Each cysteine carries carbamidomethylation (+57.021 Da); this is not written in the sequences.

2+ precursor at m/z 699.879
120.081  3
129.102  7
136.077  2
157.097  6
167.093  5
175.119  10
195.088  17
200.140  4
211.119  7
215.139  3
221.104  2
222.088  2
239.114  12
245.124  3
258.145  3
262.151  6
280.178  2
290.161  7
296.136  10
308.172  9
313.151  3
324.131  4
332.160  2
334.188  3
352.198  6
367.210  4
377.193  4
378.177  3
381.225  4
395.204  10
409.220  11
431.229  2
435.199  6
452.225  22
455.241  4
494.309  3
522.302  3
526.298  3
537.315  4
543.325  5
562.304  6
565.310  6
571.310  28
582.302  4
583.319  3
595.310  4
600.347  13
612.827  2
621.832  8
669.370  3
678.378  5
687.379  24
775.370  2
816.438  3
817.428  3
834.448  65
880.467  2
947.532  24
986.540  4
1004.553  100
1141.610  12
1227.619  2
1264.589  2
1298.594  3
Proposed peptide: (carb)-LTHGIFSGPAISR, secure
Modified residues: carbamylation on the N-terminus | Chemical formula: C62H99N19O18 | Residues the ladder does not order: P9-I11
Labelled peaks: 175.119 (y1+), 262.151 (y2+), 543.325 (y5+), 600.347 (y6+), 687.379 (y7+), 834.448 (y8+), 947.532 (y9+), 1004.553 (y10+), 1141.610 (y11+), 571.310 (y11++), 621.832 (y12++), 157.097 (b1+), 258.145 (b2+), 395.204 (b3+), 452.225 (b4+), 565.310 (b5+), 612.827 (b12++), 245.124 (y2-NH3+), 526.298 (y5-NH3+), 583.319 (y6-NH3+), 669.370 (y7-H2O+), 816.438 (y8-H2O+), 817.428 (y8-NH3+), 986.540 (y10-H2O+), 562.304 (y11-H2O++), 377.193 (b3-H2O+), 129.102 (a1+), 367.210 (a3+), 537.315 (a5+), 167.093 (int. HG-CO), 195.088 (int. HG), 211.119 (int. TH-CO), 221.104 (int. TH-H2O), 239.114 (int. TH), 296.136 (int. THG), 308.172 (int. HGI), 313.151 (int. SGPA), 409.220 (int. THGI), 455.241 (int. HGIF), 120.081 (F immonium)

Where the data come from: The sample analysed here came from Homo sapiens. The sample: clinical group: histologically normal; time: adult; material: monocytes; extract: basic reversed-phase peptide fractionation; method: basic reversed-phase fractionation, LTQ Orbitrap Elite; fraction: 05. Ion dissociation was performed by HCD.